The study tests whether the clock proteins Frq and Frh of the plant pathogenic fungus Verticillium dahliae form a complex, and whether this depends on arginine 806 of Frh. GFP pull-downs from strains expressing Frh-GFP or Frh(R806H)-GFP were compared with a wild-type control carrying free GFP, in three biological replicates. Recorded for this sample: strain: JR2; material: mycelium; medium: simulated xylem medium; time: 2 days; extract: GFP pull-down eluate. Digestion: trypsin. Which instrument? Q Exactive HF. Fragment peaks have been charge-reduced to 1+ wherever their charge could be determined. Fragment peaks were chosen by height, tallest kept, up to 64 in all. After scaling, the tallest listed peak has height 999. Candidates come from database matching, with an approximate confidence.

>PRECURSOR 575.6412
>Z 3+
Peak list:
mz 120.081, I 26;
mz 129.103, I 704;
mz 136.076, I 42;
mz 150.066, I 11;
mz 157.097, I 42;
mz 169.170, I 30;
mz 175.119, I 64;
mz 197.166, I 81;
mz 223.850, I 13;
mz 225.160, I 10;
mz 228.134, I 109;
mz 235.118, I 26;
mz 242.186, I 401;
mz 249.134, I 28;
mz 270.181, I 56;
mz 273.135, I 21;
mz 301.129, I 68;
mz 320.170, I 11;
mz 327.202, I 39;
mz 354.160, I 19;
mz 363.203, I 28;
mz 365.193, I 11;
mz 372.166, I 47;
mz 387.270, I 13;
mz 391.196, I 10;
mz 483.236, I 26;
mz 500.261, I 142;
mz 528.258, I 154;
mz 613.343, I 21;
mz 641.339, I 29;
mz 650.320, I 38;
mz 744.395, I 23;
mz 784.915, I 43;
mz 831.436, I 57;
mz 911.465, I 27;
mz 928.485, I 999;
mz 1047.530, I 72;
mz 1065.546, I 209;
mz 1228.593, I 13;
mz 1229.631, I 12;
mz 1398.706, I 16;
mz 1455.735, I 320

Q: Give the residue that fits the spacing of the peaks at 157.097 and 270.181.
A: The interval measures 113.084 and matches leucine or isoleucine (L/I), residue mass 113.084.

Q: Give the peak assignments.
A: y1 = 175.12, y3 = 387.27, y6 = 744.40, y7 = 831.44, y8 = 928.49, y9 = 1065.55, y10 = 1228.59, y11++ = 650.32, y12 = 1398.71, y13 = 1455.74, y14++ = 784.92, b1 = 157.10, b2 = 270.18, b3 = 327.20, y8-NH3 = 911.47, y9-H2O = 1047.53, a1 = 129.10, a2 = 242.19, int(GVA) = 228.13, int(HP) = 235.12, int(YH-CO) = 273.14, int(YH) = 301.13, int(AYH) = 372.17, int(GVAY) = 391.20, imm. Y = 136.08

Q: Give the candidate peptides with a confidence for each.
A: (cam)-VIGVAYHPSNNELVR - 85%; or something else - 15%

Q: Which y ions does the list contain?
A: y1, y3, y6, y7, y8, y9, y10, y11, y12, y13 and y14.

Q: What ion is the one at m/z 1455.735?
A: Ion y13 is the peak at m/z 1455.735: the last 13 residues (GVAYHPSNNELVR), charge 1+.

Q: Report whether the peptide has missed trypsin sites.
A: None present.

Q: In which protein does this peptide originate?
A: 40S ribosomal protein S8 (VDGE_07517, A0A444RKI7), residues 114 to 128 (shared; other genes: 1).